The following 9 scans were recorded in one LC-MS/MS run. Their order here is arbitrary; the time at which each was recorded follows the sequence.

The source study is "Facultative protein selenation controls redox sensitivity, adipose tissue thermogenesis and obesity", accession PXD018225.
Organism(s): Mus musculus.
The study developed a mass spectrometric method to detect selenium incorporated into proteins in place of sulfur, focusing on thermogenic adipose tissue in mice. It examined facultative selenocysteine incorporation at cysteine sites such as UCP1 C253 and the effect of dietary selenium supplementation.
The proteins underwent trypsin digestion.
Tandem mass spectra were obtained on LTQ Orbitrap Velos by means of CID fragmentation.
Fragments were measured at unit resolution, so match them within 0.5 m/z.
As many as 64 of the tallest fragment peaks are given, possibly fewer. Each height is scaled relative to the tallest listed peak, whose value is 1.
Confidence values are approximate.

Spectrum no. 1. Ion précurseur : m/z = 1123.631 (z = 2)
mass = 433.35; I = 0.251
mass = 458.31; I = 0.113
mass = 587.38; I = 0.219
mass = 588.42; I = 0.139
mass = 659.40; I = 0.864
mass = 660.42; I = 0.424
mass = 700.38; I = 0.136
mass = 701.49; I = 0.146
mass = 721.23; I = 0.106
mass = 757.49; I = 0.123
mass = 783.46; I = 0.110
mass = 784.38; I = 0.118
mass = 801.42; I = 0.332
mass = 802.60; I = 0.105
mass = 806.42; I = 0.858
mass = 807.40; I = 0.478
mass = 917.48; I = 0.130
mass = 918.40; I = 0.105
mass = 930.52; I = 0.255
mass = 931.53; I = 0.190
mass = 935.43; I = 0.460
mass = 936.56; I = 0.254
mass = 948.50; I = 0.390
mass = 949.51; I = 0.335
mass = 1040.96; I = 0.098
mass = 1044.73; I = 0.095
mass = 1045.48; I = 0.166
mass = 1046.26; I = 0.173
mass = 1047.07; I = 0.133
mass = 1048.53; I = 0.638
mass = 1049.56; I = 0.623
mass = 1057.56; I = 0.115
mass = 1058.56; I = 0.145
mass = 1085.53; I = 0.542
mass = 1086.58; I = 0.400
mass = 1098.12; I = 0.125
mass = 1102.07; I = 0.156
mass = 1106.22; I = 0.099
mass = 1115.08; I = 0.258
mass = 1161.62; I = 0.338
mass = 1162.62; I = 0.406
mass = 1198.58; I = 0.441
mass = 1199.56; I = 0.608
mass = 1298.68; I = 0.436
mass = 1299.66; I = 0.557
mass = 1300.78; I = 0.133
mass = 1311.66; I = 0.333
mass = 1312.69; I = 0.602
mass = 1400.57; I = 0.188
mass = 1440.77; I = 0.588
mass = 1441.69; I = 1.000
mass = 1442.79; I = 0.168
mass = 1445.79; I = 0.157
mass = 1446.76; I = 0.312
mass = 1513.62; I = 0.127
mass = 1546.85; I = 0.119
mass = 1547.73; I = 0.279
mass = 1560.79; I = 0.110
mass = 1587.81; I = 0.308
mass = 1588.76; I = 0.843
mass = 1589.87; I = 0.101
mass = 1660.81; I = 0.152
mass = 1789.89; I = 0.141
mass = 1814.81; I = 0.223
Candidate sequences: {"[TMT6plex]-VEELTFHLLEFPEGK[TMT6plex]": 0.99}
Marked peaks: y4 659.40, y5 806.42, y7 1048.53, b10 1440.77, b7 1085.53, y5 iso1 807.40, y6 935.43, b8 1198.58, y9 1298.68, y4 iso1 660.42, b7 iso1 1086.58, b6 948.50, y8 1161.62, b9 1311.66, b5 801.42, b11 1587.81, b6-H2O 930.52, y6 iso1 936.56, y2 433.35, b3 587.38, b6-H2O iso1 931.53, y10 1445.79, b4 700.38, y6-H2O 917.48, y11 1546.85, b5-NH3 784.38, a7 1057.56, b2 458.31, b5-H2O 783.46, b5 iso1 802.60
RT: 112.2 min

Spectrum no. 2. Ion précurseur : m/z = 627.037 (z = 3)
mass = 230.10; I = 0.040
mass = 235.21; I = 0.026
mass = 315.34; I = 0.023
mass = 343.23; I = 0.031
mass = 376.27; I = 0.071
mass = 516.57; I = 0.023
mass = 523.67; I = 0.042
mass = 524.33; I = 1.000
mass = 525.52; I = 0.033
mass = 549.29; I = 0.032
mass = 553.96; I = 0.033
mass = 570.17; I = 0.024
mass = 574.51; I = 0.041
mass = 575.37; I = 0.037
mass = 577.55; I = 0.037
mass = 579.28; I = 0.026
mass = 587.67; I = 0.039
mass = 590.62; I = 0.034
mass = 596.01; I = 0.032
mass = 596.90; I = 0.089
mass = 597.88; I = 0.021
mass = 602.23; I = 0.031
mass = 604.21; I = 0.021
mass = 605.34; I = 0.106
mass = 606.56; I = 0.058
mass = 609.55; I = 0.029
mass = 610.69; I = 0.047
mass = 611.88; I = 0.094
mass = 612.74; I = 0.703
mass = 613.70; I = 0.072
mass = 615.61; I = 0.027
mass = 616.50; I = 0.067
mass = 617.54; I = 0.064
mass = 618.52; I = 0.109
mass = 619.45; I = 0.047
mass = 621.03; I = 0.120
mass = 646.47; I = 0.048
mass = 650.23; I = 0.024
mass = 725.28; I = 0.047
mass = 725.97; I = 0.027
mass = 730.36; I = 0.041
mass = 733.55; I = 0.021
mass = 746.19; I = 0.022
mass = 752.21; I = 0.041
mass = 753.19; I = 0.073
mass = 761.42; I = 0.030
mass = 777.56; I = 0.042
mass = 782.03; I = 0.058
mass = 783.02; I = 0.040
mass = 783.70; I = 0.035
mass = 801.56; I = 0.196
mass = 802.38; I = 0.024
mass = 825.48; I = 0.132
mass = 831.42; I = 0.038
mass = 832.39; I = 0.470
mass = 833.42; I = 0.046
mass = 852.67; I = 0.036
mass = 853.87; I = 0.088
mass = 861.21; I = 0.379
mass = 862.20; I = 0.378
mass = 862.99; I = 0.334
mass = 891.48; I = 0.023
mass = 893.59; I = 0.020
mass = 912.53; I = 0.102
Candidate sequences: {"[TMT6plex]-SLSEADWQK[TMT6plex]K[TMT6plex]": 0.99}
Marked peaks: y4++ 524.33, b6 832.39, parent-H2O+++ 621.03, y1 376.27, y9++ 782.03, b4 646.47, b6 iso1 833.42, y2 733.55
RT: 27.6 min

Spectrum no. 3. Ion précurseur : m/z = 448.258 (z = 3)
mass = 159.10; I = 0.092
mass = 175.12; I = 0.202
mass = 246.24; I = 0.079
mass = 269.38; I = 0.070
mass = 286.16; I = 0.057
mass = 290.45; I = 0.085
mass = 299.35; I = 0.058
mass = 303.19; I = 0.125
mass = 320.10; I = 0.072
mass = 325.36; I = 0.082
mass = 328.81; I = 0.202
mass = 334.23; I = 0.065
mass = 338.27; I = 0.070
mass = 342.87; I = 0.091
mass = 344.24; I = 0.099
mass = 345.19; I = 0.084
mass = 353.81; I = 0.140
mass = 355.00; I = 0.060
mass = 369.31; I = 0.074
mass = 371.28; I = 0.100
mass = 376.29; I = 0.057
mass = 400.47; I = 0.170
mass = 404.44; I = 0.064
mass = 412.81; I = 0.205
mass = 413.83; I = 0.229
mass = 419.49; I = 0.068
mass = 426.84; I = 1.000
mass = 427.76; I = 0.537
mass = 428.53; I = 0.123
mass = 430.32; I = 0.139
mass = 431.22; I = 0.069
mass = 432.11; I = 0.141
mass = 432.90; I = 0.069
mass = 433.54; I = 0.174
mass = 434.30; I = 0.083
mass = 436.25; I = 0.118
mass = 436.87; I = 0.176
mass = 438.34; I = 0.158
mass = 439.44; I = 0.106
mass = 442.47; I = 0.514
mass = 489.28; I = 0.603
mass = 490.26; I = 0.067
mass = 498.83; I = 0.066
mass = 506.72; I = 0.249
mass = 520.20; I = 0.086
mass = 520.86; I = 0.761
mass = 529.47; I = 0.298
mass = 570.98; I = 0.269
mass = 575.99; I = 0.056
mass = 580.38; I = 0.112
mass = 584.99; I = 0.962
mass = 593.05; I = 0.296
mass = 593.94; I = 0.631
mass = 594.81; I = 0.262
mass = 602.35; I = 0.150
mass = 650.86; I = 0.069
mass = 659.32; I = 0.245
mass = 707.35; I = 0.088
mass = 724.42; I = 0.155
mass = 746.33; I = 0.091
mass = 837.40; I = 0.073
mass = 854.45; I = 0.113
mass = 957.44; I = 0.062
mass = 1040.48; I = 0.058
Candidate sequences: {"[TMT6plex]-RPNSGLWQR": 0.99}
Marked peaks: b8++ 584.99, b7++ 520.86, y3 489.28, parent-H2O+++ 442.47, y5 659.32, y1 175.12, y4 602.35, y2 303.19, b6 854.45, b3-NH3 580.38, b5++ 371.28, immonium W 159.10, y6 746.33, b4++ 342.87, b6-NH3 837.40, y3 iso1 490.26, y8 957.44, b7 1040.48, b3++ 299.35, y2-NH3 286.16, b8-H2O++ 575.99
RT: 17.8 min

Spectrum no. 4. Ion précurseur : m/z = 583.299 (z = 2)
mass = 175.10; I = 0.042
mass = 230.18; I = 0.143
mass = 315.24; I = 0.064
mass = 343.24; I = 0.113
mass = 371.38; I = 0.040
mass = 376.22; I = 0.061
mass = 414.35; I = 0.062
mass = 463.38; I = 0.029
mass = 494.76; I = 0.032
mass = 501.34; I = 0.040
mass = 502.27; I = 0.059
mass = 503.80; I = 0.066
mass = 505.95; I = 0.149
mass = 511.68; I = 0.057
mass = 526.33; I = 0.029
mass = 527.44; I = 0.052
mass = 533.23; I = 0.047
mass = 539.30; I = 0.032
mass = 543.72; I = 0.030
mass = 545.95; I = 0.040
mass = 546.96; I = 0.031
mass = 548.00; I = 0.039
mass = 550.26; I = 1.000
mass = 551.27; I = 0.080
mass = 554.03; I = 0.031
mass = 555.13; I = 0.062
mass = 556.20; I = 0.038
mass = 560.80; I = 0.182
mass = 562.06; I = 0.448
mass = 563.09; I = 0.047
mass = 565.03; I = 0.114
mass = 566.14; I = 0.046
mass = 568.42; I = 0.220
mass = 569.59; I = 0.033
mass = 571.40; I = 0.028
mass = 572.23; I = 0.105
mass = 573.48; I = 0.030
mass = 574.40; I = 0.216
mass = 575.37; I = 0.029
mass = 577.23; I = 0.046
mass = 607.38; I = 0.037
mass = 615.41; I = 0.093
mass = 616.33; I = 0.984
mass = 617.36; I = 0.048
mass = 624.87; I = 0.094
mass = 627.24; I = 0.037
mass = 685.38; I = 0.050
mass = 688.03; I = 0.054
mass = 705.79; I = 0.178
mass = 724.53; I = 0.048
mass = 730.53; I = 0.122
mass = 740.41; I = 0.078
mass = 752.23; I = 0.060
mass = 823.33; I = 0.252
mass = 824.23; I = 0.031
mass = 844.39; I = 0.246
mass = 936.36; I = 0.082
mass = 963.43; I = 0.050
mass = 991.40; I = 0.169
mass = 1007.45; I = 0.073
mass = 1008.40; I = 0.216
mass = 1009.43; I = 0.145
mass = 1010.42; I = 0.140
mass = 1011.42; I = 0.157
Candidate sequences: {"[TMT6plex]-IASDC[Nethylmaleimide]FR": 0.99}
Marked peaks: y3 550.26, b4 616.33, y6 823.33, b5 844.39, parent-H2O++ 574.40, b6 991.40, b1 343.24, y3 iso1 551.27, a1 315.24, b2 414.35, y5 752.23, a6 963.43, b4 iso1 617.36, y3-NH3 533.23, y1 175.10, b3 501.34, y6 iso1 824.23
RT: 33.3 min

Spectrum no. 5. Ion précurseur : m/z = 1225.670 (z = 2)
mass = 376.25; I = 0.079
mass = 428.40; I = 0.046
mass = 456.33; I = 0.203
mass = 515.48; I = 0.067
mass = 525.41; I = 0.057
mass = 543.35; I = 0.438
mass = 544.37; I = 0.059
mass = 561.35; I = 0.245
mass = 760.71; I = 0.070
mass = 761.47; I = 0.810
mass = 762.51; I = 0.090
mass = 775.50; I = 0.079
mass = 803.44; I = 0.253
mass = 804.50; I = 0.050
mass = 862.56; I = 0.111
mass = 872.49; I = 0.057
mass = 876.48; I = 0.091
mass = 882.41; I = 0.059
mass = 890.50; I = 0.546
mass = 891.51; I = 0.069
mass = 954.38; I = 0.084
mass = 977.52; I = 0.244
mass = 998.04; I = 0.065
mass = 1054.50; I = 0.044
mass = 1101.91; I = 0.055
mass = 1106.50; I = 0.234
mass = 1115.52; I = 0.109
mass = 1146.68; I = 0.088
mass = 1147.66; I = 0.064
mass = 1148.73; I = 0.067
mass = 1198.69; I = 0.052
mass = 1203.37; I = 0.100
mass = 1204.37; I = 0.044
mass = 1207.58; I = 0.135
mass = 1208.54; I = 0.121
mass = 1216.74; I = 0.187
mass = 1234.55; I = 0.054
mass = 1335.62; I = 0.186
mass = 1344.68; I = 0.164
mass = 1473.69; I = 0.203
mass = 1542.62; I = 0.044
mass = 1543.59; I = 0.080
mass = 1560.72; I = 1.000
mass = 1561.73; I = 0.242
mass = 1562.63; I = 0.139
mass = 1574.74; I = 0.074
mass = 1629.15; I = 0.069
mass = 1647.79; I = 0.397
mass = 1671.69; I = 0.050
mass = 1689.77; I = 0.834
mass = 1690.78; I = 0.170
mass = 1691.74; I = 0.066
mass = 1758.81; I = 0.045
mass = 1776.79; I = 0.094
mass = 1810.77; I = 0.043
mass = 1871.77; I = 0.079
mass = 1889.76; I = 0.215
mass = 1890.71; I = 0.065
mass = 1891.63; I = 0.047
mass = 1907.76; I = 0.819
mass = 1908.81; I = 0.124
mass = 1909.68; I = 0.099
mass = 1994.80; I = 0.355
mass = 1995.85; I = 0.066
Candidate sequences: {"[TMT6plex]-LLSPYSPQTQETDSIGQK[TMT6plex]": 0.99}
Marked peaks: y12 1560.72, b13 1689.77, y15 1907.76, y5 761.47, b6 890.50, b3 543.35, y13 1647.79, y16 1994.80, b5 803.44, y3 561.35, y7 977.52, y12 iso1 1561.73, y8 1106.50, b2 456.33, b11 1473.69, y10 1335.62, b13 iso1 1690.78, b10 1344.68, y15 iso1 1908.81, a6 862.56, b8 1115.52, b14 1776.79, y6 876.48, y5 iso1 762.51, y15++ 954.38, y1 376.25, b15-H2O 1871.77, a5 775.50, b12 1574.74, b6 iso1 891.51, y16 iso1 1995.85, y16++ 998.04, b3-H2O 525.41, b6-H2O 872.49, y9 1234.55, b9-H2O 1198.69, b13-H2O 1671.69, b5 iso1 804.50, a2 428.40, b14-H2O 1758.81, y17++ 1054.50, y12-H2O 1542.62, y14 1810.77
RT: 53.3 min

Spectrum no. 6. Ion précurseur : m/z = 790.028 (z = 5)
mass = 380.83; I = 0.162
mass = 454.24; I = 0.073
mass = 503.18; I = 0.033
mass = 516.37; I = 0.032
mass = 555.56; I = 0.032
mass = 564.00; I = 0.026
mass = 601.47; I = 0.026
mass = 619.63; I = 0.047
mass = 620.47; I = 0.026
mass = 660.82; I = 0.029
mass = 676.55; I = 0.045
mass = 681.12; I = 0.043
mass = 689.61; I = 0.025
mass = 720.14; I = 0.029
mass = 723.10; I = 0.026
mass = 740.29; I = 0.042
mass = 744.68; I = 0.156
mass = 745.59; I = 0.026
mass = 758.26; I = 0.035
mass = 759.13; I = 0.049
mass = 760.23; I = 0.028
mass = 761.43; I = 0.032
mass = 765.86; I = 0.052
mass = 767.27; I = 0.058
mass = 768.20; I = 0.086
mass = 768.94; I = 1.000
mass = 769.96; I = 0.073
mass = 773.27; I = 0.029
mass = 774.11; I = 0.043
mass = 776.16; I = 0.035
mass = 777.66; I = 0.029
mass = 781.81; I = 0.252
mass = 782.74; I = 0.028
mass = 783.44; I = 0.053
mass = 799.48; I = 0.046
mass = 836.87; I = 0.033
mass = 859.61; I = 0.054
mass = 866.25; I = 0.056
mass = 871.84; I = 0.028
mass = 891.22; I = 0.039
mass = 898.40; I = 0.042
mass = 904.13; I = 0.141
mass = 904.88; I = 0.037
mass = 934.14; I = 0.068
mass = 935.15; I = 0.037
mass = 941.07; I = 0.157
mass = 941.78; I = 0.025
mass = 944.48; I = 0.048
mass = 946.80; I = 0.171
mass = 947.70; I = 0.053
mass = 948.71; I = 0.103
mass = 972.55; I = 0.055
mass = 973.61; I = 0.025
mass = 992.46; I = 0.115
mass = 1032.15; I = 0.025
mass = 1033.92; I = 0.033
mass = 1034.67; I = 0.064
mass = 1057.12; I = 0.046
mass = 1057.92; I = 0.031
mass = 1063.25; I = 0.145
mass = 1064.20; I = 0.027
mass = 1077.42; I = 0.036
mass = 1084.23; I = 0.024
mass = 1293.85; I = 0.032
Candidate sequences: {"[TMT6plex]-NTALETLHQNSITQVSIYEVDK[TMT6plex]QDC[Nethylmaleimide]RK[TMT6plex]": 0.99}
Marked peaks: y19+++ 946.80, y3++ 380.83, b24+++ 1063.25, y18+++ 904.13, y20+++ 992.46, b7 972.55, b6 859.61, b3 516.37, b21++ 1293.85, b7 iso1 973.61
RT: 59.2 min

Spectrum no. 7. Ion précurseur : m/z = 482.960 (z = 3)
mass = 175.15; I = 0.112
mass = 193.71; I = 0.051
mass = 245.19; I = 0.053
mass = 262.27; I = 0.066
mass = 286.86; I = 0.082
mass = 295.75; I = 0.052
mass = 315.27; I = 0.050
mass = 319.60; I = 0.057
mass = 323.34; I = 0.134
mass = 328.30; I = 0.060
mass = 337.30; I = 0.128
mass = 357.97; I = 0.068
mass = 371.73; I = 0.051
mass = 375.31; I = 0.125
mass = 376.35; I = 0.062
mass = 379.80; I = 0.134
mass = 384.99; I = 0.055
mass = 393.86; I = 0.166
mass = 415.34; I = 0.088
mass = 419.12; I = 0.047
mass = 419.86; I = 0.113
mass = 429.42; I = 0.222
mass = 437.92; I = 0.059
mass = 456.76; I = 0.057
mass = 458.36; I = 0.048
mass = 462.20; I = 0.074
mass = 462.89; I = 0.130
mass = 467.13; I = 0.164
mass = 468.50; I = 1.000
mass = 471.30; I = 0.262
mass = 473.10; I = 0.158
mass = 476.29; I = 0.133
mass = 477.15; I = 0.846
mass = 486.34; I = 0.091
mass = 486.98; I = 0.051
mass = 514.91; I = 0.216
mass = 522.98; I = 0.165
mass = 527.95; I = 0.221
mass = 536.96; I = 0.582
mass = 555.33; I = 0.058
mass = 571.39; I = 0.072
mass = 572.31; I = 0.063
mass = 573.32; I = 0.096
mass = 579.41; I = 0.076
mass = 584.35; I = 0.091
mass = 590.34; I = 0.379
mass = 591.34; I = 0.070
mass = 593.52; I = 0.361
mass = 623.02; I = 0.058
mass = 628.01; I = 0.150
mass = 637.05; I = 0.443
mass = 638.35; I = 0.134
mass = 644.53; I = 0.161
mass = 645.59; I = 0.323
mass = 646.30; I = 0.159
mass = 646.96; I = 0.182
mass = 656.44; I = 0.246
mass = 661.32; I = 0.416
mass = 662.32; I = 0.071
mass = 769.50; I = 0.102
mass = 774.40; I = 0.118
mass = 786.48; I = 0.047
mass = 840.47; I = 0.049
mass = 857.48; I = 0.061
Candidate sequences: {"[TMT6plex]-RVSTLANTLSR": 0.99}
Marked peaks: parent-H2O+++ 477.15, b8++ 536.96, b10++ 637.05, y6 661.32, y5 590.34, b9++ 593.52, b4-NH3 656.44, b6++ or y8-H2O++ 429.42, b8-H2O++ 527.95, b5++ 393.86, b10-H2O++ 628.01, y4 476.29, b4++ 337.30, y3 375.31, y7 774.40, y1 175.15, b9-H2O++ 584.35, b7++ 486.34, b3++ or y5-H2O++ 286.86, y6 iso1 662.32, y5 iso1 591.34, y2 262.27, b3-NH3 555.33, y2-NH3 245.19, y5++ 295.75, b1++ 193.71, y4-H2O 458.36, b5 786.48
RT: 22.4 min

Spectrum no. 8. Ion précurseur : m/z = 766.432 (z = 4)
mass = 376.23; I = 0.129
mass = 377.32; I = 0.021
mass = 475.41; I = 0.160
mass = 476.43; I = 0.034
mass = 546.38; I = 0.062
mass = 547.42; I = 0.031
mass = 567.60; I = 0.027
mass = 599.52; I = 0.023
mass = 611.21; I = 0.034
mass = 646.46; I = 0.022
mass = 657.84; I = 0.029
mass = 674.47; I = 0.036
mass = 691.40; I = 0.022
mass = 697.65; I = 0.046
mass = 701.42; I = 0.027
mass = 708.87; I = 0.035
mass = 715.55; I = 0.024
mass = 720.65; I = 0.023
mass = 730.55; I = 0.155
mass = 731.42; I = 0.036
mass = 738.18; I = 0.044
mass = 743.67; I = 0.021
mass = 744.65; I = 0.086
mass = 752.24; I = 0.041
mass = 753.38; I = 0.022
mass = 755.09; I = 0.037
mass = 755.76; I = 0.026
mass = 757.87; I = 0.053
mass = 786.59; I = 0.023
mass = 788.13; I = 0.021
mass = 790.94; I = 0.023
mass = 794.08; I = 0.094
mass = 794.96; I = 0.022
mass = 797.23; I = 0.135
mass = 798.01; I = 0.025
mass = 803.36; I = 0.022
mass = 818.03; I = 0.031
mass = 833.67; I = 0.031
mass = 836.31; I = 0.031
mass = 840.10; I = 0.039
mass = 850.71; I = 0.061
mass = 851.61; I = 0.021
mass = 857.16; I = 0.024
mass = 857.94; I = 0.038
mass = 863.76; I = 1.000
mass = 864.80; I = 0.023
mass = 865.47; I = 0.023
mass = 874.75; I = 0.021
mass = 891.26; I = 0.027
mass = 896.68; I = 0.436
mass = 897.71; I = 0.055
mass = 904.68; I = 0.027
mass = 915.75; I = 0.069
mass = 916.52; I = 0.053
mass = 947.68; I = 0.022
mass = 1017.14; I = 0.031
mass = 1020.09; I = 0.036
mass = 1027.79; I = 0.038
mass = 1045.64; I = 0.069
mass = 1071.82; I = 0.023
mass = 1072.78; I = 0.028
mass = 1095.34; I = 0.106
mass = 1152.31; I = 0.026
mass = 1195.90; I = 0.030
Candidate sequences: {"[TMT6plex]-NPK[TMT6plex]PSSETSTVLMSDGVLSQAVK[TMT6plex]": 0.99}
Marked peaks: y2 475.41, y1 376.23, b17++ 1095.34, b11++ 794.08, b10++ 744.65, y3 546.38, y4 674.47, y2 iso1 476.43, y1 iso1 377.32
RT: 61.3 min

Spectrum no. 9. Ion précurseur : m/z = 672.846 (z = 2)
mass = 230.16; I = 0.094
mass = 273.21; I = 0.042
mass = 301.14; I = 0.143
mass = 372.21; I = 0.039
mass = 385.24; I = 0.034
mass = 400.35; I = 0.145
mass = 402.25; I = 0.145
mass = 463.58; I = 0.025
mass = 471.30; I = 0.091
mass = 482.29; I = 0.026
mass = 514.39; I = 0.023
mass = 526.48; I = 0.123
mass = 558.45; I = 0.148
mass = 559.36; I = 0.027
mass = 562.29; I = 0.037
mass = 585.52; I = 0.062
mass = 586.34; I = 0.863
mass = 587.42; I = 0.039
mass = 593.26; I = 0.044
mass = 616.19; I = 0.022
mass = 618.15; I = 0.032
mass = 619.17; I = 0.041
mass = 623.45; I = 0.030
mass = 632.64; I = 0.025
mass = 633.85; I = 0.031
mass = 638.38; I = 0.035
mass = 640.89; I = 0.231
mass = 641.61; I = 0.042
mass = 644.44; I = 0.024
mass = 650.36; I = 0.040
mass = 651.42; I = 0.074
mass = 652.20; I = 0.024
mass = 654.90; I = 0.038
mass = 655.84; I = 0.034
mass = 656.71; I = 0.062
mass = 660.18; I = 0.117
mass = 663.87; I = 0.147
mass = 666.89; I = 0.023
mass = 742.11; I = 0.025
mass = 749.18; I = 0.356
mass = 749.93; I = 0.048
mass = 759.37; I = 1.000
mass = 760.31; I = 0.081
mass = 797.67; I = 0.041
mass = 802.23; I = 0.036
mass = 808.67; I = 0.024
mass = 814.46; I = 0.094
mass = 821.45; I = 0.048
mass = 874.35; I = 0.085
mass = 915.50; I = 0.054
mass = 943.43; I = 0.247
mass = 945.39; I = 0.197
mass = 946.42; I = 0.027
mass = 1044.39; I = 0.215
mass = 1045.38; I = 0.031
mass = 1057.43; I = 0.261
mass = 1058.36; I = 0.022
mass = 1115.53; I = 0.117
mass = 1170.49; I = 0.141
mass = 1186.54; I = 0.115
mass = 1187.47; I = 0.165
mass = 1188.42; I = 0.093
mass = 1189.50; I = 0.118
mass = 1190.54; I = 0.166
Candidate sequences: {"[TMT6plex]-AVADC[Nethylmaleimide]ENIR": 0.99}
Marked peaks: y5 759.37, b4 586.34, b7 1057.43, b6 943.43, y8 1044.39, y7 945.39, parent-H2O++ 663.87, b2 400.35, y3 402.25, b1 301.14, b8 1170.49, b5 814.46, b3 471.30, y6 874.35, y5 iso1 760.31, a6 915.50, a1 273.21, b4 iso1 587.42, a2 372.21, y3-NH3 385.24, y8 iso1 1045.38, y7 iso1 946.42, b7 iso1 1058.36
RT: 25.0 min